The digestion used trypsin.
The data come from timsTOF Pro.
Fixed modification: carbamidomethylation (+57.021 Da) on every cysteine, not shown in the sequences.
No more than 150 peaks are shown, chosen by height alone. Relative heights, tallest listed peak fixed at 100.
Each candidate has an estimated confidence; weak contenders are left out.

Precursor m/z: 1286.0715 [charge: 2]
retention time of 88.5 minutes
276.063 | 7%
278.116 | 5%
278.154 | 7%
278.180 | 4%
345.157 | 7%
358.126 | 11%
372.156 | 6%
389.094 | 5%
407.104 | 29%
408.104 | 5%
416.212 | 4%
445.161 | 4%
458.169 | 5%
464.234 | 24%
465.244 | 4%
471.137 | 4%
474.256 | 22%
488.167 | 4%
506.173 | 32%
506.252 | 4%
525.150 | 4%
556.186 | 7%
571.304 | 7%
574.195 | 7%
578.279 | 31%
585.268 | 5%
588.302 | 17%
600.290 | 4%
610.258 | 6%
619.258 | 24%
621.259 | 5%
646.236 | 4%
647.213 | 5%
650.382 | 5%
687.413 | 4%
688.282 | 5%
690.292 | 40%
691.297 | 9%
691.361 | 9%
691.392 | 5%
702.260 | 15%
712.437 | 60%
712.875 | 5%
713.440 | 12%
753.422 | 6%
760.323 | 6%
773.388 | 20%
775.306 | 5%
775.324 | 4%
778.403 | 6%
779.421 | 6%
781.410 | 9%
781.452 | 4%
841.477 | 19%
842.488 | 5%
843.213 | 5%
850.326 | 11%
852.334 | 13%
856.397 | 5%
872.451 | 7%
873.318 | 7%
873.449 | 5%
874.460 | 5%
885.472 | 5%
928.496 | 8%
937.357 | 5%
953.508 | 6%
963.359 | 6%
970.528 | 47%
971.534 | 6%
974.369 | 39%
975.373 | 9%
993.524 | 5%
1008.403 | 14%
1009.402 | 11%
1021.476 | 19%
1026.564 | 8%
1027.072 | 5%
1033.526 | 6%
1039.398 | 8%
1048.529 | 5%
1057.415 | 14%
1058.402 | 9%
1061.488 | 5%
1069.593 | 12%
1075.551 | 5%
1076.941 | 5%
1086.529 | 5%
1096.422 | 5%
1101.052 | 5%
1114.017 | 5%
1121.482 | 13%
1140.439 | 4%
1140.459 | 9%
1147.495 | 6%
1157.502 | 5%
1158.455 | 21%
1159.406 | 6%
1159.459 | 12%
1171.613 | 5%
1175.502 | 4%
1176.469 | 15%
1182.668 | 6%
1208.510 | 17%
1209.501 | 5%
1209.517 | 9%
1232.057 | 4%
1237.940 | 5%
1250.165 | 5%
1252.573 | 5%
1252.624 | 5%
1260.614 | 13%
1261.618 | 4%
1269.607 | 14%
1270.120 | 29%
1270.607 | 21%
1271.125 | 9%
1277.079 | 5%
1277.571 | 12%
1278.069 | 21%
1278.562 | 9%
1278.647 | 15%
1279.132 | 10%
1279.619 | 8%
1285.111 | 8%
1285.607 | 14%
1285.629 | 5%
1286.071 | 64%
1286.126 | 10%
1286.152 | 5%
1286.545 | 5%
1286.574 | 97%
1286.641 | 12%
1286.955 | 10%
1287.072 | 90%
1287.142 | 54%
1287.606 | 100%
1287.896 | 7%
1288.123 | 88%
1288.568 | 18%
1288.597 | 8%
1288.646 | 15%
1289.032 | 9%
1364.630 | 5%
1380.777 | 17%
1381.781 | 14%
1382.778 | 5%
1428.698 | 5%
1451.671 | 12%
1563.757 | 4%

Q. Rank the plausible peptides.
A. DCMVLACSALSGDGINESINWMK
Assignment confidence: 99%
Competing matches: nothing close

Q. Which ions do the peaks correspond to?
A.
1286.071  parent 2+
690.292  b6
506.173  b4
578.279  y4
407.104  b3
619.258  b5
464.234  y3
1278.069  parent-NH3 2+ isotope
1021.476  y8
1208.510  b11
1008.403  b9
1121.482  b10
1277.571  parent-NH3 2+
1009.402  b9 isotope
850.326  b7
691.361  y5
1209.517  b11 isotope
691.297  b6 isotope
1278.562  parent-NH3 2+ 2nd isotope
276.063  b2
278.154  y2
345.157  LAC internal
778.403  y6
1277.079  parent-H2O 2+
937.357  b8
408.104  b3 isotope
389.094  b3-H2O
1563.757  y14
488.167  b4-H2O

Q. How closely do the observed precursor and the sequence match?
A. The m/z should be 1286.0710 in theory, so the error is +0.4 ppm.